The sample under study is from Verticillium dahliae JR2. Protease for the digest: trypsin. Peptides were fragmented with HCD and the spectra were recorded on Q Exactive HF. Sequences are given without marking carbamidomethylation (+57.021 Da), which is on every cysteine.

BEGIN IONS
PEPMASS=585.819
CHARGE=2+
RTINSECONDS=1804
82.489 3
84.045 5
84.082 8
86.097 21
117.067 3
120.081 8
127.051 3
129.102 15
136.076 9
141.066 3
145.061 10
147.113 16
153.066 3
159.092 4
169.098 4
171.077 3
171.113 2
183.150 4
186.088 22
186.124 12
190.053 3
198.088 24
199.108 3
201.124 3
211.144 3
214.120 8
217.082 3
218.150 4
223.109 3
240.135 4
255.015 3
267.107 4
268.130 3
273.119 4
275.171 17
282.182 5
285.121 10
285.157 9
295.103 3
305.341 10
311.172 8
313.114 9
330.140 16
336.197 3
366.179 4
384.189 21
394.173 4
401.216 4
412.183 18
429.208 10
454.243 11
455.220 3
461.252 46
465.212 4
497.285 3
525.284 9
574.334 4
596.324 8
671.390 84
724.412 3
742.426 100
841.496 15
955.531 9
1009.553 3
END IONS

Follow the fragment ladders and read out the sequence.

Converting the precursor at m/z 585.819 (2+) to neutral mass gives 1169.623 Da.

Reading the y ions from the C-terminus, with water plus a proton (19.018) as the start:
y1 147.113: +128.095 = K
y2 218.150: +71.037 = A
y3 275.171: +57.021 = G
y4 461.252: +186.081 = W
y5 574.334: +113.082 = L/I
y6 671.390: +97.056 = P
y7 742.426: +71.036 = A
y8 841.496: +99.070 = V
y9 955.531: +114.035 = N
MH+ minus the last y ion: 215.10 = a gap that could be N + T, or Q + S

b ladder, read from the N-terminal end, beginning with a proton (1.007):
b2 145.061: +144.054 = a gap that could be G + S
b4 330.140: +185.079 = a gap that could be A + N, or G + Q
b5 429.208: +99.068 = V

Across the two ladders, b 145.061 to the complement of y 955.531: 71.05 = A

What the steps support is <144.054>ANVAPLWGAK; they leave the rest open. L is written for L/I.

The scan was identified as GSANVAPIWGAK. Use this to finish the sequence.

144.054 = GS (calculated 144.053)
Whole peptide: calculated 1169.619 Da, measured 1169.623.

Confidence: 0.99
Fragment annotation: y1 147.113; y2 218.150; y3 275.171; y4 461.252; y5 574.334; y6 671.390; y6^2 336.197; y7 742.426; y8 841.496; y9 955.531; b2 145.061; b4 330.140; b5 429.208; y1-18 129.102; y2-17 201.124; y10-17 1009.553; b2-18 127.051; b3-18 198.088; b4-17 313.114; b5-17 412.183; a2 117.067; a5 401.216; AP internal 169.098; VA internal 171.113; PI-28 internal 183.150; AN internal 186.088; NV-28 internal 186.124; PI internal 211.144; NV internal 214.120; SAN internal 273.119; API internal 282.182; ANV internal 285.157; PIWG internal 454.243; PIWGA internal 525.284; imm(K-17) 84.082; imm(L/I) 86.097; imm(W) 159.092